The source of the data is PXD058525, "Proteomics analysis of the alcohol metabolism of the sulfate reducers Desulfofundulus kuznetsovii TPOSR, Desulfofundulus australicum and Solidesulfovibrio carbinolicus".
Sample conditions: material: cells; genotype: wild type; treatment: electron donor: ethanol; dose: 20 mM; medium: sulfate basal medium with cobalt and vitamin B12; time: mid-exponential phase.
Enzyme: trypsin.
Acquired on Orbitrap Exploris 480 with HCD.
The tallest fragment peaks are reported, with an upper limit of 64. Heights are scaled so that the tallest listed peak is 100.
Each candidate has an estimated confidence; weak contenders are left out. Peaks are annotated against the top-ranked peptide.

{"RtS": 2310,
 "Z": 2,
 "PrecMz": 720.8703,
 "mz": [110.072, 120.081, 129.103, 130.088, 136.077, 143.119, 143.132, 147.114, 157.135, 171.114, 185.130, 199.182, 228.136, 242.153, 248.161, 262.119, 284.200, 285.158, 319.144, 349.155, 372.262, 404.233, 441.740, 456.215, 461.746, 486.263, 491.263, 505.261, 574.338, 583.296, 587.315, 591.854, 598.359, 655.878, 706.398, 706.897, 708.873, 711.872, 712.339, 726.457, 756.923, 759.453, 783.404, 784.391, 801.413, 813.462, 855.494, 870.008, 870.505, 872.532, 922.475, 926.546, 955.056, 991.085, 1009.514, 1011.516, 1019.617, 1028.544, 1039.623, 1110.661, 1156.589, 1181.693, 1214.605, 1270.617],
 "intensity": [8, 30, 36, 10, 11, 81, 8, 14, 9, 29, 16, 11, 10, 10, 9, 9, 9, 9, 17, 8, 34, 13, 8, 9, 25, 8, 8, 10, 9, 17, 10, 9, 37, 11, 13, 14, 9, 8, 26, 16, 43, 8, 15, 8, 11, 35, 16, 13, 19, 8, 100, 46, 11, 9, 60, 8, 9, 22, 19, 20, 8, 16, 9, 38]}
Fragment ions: y8 = 922.48; a2 = 143.12; y9 = 1009.51; y12 = 1270.62; y1-H2O = 129.10; F immonium = 120.08; b2 = 171.11; y6 = 712.34; y8++ = 461.75; y5 = 583.30; y1 = 147.11; b3 = 228.14; y1-NH3 = 130.09; y9++ = 505.26; b4 = 285.16; GGF internal = 262.12; y2 = 248.16; GGFS internal = 349.16; y10 = 1156.59; p-H2O++ = 711.87
Possible sequences:
1. GIGGFSPLEGFMTK - high
Precursor mass error: +9.8 ppm
Intensity explained: 45%
Cleavages seen: 9 of 13
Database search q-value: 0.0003
Source protein: sulfate adenylyltransferase (sat, A0A4P6HMC6)
Precursor neutral mass: 1439.726 Da
Peptide ends: one end was not made by the enzyme
Order not fixed by the main ion series: G1-I2, P7-L8, G10-M12